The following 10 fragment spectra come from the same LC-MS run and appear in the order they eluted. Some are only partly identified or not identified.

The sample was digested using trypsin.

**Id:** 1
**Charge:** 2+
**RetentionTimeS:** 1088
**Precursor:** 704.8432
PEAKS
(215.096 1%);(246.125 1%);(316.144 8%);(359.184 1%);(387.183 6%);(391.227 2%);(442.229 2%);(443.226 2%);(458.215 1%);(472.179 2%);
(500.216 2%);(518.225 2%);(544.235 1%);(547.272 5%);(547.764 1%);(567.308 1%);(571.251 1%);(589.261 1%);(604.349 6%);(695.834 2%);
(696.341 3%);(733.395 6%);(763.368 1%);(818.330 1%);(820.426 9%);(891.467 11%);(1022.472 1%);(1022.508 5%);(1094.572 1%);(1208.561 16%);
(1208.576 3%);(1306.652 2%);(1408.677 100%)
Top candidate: TVDAM(ox)AAEGRPFK [65%] / TVDAMAAEGRP(ox)FK [35%]
Positional isomers that this scan does not fully resolve.
Peaks accounted for, taking the likeliest candidate:
b3: 316.144
b4: 387.183
y3: 391.227
y10²⁺: 547.272
y5: 604.349
p-H2O²⁺: 695.834
p-NH3²⁺: 696.341
y6: 733.395
y9: 1022.508
y11: 1208.576
p: 1408.677

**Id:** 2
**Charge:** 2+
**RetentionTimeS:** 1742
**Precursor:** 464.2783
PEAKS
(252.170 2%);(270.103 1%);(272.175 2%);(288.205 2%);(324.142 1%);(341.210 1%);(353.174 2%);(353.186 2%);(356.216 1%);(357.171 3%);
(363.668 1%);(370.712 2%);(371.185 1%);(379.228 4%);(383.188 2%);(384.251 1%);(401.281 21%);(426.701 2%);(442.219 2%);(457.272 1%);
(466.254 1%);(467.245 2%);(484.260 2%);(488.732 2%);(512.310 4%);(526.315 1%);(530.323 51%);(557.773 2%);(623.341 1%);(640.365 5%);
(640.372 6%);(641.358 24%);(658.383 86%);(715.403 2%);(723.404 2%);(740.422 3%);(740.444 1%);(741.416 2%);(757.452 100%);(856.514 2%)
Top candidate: AVVQELIR [99%]
Modifications: none; Error: -13.9 ppm; Matched intensity: 90%; Residues whose order the peaks leave open: I7-R8
Peaks accounted for:
b3-H2O: 252.170
y2: 288.205
internal ELI: 356.216
internal VQE: 357.171
y6-NH3²⁺: 370.712
y6²⁺: 379.228
y3-NH3: 384.251
y3: 401.281
y4-H2O: 512.310
y4: 530.323
b6-NH3: 623.341
b6: 640.365
y5-H2O: 640.372
y5-NH3: 641.358
y5: 658.383
y6-NH3: 740.422
y6: 757.452
y7: 856.514

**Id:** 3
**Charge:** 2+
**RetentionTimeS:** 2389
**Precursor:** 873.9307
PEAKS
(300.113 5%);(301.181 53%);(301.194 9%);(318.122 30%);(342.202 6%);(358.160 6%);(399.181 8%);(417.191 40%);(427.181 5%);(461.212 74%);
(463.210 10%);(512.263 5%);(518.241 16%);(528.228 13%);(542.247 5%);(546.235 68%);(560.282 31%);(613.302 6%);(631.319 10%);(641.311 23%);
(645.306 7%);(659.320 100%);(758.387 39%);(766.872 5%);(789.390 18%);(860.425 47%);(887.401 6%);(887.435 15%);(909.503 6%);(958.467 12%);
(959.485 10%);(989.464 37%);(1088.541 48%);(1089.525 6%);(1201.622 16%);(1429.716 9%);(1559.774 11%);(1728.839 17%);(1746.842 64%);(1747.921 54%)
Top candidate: TSEVEIVEAQTVC(cam)PGK [99%]
Modifications: carbamidomethylation on C13; Error: -2.1 ppm; Matched intensity: 82%; Residues whose order the peaks leave open: T1-E3, Q10-T11, P14-K16
Peaks accounted for:
b3-H2O: 300.113
y3: 301.181
b3: 318.122
internal VEI: 342.202
internal EVE: 358.160
b4-H2O: 399.181
b4: 417.191
y4: 461.212
a5: 518.241
b5-H2O: 528.228
b5: 546.235
y5: 560.282
b6-H2O: 641.311
b6: 659.320
b7: 758.387
y7: 789.390
y8: 860.425
b8: 887.435
b9: 958.467
y9: 989.464
y10: 1088.541
y11: 1201.622
y13: 1429.716
p: 1746.842

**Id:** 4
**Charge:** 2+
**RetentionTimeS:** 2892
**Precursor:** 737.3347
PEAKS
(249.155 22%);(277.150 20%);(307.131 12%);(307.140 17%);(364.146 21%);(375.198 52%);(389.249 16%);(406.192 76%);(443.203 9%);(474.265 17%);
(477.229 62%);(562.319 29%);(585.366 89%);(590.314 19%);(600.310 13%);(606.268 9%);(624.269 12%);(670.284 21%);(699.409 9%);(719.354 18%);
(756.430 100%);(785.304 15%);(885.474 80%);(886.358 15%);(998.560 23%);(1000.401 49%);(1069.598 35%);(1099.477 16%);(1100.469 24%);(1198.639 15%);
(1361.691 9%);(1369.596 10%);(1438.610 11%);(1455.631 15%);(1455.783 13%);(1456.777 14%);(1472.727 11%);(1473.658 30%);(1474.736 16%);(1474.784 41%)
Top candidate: NLFVNTDTFDC(cam)K [99%]
Modifications: carbamidomethylation on C11; Error: -3.9 ppm; Matched intensity: 21%; Residues whose order the peaks leave open: N1-F3, T8-D10, C11-K12
Peaks accounted for:
y2: 307.140
b3: 375.198
b4: 474.265
y5: 670.284
y6: 785.304
y7: 886.358
y8: 1000.401
y9: 1099.477
p: 1473.658
Probable second peptide in the scan: LYEALEGNPVTIR, 2+, precursor 737.89. Ions: y3 389.249, b3 406.192, b4 477.229, y5 585.366, b5 590.314, y6 699.409, b6 719.354, y7 756.430, y8 885.474, y9 998.560, y10 1069.598, y11 1198.639, y12 1361.691

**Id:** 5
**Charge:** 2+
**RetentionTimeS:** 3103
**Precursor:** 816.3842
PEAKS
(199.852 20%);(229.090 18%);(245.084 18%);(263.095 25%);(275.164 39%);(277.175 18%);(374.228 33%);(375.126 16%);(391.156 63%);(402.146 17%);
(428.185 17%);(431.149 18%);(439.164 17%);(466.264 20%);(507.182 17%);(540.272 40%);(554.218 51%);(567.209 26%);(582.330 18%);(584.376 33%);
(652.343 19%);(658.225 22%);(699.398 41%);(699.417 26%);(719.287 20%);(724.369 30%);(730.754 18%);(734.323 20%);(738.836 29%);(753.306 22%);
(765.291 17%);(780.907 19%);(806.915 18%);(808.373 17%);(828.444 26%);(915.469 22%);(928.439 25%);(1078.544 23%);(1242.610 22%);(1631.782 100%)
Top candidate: NFEYYSEDPLVAGK [90%]
Modifications: none; Error: +1.4 ppm; Matched intensity: 28%; Residues whose order the peaks leave open: N1-E3, P9-V11, A12-K14
Peaks accounted for:
y3: 275.164
b3: 391.156
b4: 554.218
y6: 584.376
y7: 699.398
y8: 828.444
y9: 915.469
y10: 1078.544

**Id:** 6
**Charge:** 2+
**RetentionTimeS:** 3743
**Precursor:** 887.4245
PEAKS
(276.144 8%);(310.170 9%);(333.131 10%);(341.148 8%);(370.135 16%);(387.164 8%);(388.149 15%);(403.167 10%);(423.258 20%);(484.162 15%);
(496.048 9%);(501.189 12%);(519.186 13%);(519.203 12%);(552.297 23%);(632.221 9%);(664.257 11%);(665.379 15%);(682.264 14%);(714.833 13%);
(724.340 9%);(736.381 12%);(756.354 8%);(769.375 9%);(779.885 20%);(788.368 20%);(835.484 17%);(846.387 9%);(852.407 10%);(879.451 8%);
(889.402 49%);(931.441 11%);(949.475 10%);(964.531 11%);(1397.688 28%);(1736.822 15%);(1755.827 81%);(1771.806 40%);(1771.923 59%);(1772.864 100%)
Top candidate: DTSTNYQEGLLELYK [99%]
Modifications: none; Error: -7.0 ppm; Matched intensity: 19%; Residues whose order the peaks leave open: D1-N5, G9-L10, Y14-K15
Peaks accounted for:
y2: 310.170
y3: 423.258
b5-H2O: 501.189
b5: 519.203
y4: 552.297
b6-H2O: 664.257
y5: 665.379
b6: 682.264
y7: 835.484
y8: 964.531

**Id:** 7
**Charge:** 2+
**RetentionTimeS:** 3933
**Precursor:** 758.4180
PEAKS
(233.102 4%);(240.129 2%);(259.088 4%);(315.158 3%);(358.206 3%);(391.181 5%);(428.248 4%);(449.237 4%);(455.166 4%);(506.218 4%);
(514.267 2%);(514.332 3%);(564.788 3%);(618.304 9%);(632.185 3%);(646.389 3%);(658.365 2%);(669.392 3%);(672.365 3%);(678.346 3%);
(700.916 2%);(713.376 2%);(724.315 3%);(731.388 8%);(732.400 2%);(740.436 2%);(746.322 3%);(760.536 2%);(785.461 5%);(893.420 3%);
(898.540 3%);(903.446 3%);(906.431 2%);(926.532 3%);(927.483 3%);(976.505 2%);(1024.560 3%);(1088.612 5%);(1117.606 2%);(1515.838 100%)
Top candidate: KADIIMILINDEK [90%]
Modifications: none; Error: -10.8 ppm; Matched intensity: 62%; Residues whose order the peaks leave open: K1-I4, I5-M6, I9-N10, D11-K13
Peaks accounted for:
y3: 391.181
b4: 428.248
y5: 618.304
b6: 672.365
y6-H2O: 713.376
y6: 731.388
b7: 785.461
b8: 898.540
y9: 1088.612
p: 1515.838

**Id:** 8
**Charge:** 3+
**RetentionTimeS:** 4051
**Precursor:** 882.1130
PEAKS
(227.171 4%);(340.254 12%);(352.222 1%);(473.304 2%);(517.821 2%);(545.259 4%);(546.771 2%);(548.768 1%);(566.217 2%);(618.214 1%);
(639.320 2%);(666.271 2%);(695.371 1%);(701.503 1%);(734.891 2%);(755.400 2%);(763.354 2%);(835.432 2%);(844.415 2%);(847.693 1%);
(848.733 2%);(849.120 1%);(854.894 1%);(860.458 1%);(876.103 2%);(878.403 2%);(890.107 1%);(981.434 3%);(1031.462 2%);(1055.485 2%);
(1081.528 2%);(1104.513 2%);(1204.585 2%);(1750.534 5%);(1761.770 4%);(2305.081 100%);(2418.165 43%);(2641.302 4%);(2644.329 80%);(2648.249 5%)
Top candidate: LLLPVDNRIGDDFSNDC(cam)NIQVVK [90%]
Modifications: carbamidomethylation on C17; Error: -5.8 ppm; Matched intensity: 82%; Residues whose order the peaks leave open: V5-I9, G10-F13, C17-I19, Q20-K23
Peaks accounted for:
b2: 227.171
b3: 340.254
y4: 473.304
b9²⁺: 517.821
y9²⁺: 545.259
b13²⁺: 734.891
b15²⁺: 835.432
y22³⁺: 844.415
y7: 860.458
p-H2O³⁺: 876.103
y19²⁺: 1104.513
y20: 2305.081
y21: 2418.165
p: 2644.329

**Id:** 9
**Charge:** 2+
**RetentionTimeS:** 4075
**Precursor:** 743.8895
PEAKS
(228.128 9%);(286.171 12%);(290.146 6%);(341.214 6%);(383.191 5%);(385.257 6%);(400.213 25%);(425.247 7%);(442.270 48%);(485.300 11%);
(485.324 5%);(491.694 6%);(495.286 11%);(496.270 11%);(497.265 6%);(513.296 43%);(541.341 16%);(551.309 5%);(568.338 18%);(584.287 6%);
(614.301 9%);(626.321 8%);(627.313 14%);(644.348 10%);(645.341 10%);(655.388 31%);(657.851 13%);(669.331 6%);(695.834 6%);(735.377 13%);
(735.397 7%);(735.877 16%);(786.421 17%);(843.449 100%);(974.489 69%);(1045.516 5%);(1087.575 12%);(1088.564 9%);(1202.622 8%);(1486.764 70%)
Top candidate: TALNLMGMNVGPLR [99%]
Modifications: none; Error: -10.2 ppm; Matched intensity: 71%; Residues whose order the peaks leave open: T1-A2, P12-R14
Peaks accounted for:
b3: 286.171
b4-NH3: 383.191
y3: 385.257
b4: 400.213
y4-NH3: 425.247
y4: 442.270
b5-H2O: 495.286
b5-NH3: 496.270
b5: 513.296
y5: 541.341
b6-H2O: 626.321
b6-NH3: 627.313
b6: 644.348
y6: 655.388
y12²⁺: 657.851
p-NH3²⁺: 735.377
p-NH3²⁺+i: 735.877
y7: 786.421
y8: 843.449
y9: 974.489
b10: 1045.516
y10: 1087.575

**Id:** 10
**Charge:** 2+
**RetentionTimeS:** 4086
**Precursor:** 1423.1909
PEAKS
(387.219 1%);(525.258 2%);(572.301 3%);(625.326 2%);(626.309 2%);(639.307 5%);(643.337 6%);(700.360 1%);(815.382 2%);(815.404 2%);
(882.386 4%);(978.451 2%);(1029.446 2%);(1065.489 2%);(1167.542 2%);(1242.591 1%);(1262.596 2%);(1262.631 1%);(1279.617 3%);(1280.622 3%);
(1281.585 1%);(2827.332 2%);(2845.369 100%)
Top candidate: LTTAANAGDYSTLPDIVLM(ox)QDNSYQK [90%]
Modifications: oxidation on M19; Error: +6.5 ppm; Matched intensity: 27%; Residues whose order the peaks leave open: L1-A4, A5-N6, T12-L13, P14-L18, Q20-D21, S23-K26
Peaks accounted for:
b4: 387.219
y4: 525.258
b6: 572.301
b7-H2O: 625.326
b7-NH3: 626.309
y5: 639.307
b7: 643.337
b8: 700.360
b9: 815.382
y7: 882.386
b10: 978.451
y8: 1029.446
b11: 1065.489
b13-NH3: 1262.596
b13: 1279.617
b13+i: 1280.622